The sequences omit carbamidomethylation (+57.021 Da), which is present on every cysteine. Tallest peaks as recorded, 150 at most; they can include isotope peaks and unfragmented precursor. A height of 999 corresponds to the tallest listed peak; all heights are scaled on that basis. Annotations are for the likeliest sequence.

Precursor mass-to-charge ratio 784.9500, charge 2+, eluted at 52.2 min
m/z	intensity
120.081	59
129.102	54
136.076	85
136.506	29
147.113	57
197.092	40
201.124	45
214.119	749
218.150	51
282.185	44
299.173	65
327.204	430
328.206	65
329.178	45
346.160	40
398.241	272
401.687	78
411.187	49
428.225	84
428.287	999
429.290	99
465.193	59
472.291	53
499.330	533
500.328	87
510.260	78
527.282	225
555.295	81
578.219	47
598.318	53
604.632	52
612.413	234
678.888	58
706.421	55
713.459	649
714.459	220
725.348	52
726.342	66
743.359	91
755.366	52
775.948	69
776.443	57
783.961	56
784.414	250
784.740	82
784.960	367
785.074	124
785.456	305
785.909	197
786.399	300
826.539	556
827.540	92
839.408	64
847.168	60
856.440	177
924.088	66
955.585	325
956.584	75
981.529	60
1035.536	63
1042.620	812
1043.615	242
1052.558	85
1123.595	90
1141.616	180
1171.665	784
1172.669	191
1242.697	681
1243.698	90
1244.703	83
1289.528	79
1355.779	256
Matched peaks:
- y4, 428.29
- y10, 1042.62
- y11, 1171.67
- b2, 214.12
- y12, 1242.70
- y7, 713.46
- y8, 826.54
- y5, 499.33
- b3, 327.20
- y9, 955.59
- b4, 398.24
- y13, 1355.78
- y10 13C, 1043.62
- y6, 612.41
- b5, 527.28
- y7 13C, 714.46
- y11 13C, 1172.67
- b11, 1141.62
- b8, 856.44
- y4 13C, 429.29
- y8 13C, 827.54
- b7, 743.36
- y12 13C, 1243.70
- b11-H2O, 1123.60
- b10-H2O, 1052.56
- y12 13C2, 1244.70
- b5-NH3, 510.26
- y9 13C, 956.58
- precursor-H2O^2, 775.95
- b7-NH3, 726.34
- b3 13C, 328.21
- internal NLA, 299.17
- b8-NH3, 839.41
- y1, 147.11
- y1-H2O, 129.10
- b7-H2O, 725.35
- y2, 218.15
- y2-NH3, 201.12
- b2-NH3, 197.09
Best candidate: VNLAESEITIAPLAK
Reliability: 0.99
PTMs: none
Formula: C70H121N17O23
Mass error: +2.1 ppm
Bonds covered: 12 of 14
Precursor neutral mass: 1567.885 Da
Residues the ladder does not order: V1-N2, P12-L13

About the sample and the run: Sample from Homo sapiens. MS/MS fragmentation: HCD.